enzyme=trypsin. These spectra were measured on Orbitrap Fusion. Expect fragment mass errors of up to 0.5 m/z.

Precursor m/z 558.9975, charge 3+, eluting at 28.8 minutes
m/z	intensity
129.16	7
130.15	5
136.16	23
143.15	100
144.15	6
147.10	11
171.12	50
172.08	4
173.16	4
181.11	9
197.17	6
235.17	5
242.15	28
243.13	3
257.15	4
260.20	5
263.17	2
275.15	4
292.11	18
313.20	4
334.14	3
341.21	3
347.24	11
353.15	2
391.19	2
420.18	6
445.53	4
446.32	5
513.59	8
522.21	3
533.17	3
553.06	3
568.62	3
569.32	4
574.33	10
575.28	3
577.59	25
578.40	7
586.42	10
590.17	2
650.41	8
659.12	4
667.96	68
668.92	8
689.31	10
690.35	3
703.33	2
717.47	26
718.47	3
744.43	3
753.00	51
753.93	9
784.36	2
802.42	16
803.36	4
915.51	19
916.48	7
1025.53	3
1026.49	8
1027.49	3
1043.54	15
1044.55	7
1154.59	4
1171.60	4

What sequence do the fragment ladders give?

The precursor has m/z 558.9975 and charge 3+, which gives a neutral mass of 1673.971 Da.

y ladder as read from the C-terminus, with water plus a proton (19.018) as the base:
y1 147.10: +128.08 = K/Q
y2 260.20: +113.10 = L/I
y3 347.24: +87.04 = S
y4 446.32: +99.08 = V
y5 574.33: +128.01 = K/Q
y6 689.31: +114.98 = D
y7 802.42: +113.11 = L/I
y8 915.51: +113.09 = L/I
y9 1043.54: +128.03 = K/Q
y10 1171.60: +128.06 = K/Q
The whole peptide (MH+) lies 503.38 above the last y ion, matching an unresolved gap

Start at 1.007 (a proton) and follow the b series from the N-terminus:
b2 171.12: +170.11 = a gap, perhaps A + V, or G + L/I
b4 341.21: +170.09 = a gap, perhaps A + V, or G + L/I

Joining the ladders at b 341.21 and y 1171.60: 163.18 = Y

Together the steps give [170.11][170.09]Y(K/Q)(K/Q)LLD(K/Q)VSL(K/Q), with each open stretch written as its mass. I and L are not distinguished.

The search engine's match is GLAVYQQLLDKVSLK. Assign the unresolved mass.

- GL: calculated 170.106, observed 170.11
- AV: calculated 170.106, observed 170.09
The whole peptide comes to 1673.972 Da, against 1673.971 measured.

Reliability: confident
Explained peaks: 147.10 (y1) | 260.20 (y2) | 347.24 (y3) | 446.32 (y4) | 574.33 (y5) | 689.31 (y6) | 802.42 (y7) | 915.51 (y8) | 1043.54 (y9) | 522.21 (y9^2) | 1171.60 (y10) | 586.42 (y10^2) | 667.96 (y11^2) | 717.47 (y12^2) | 753.00 (y13^2) | 171.12 (b2) | 341.21 (b4) | 1154.59 (y10-17) | 143.15 (a2) | 313.20 (a4) | 242.15 (b3 or y2-18) | 136.16 (Y immonium) | 575.28 (y5 iso1) | 690.35 (y6 iso1) | 803.36 (y7 iso1) | 916.48 (y8 iso1) | 1044.55 (y9 iso1)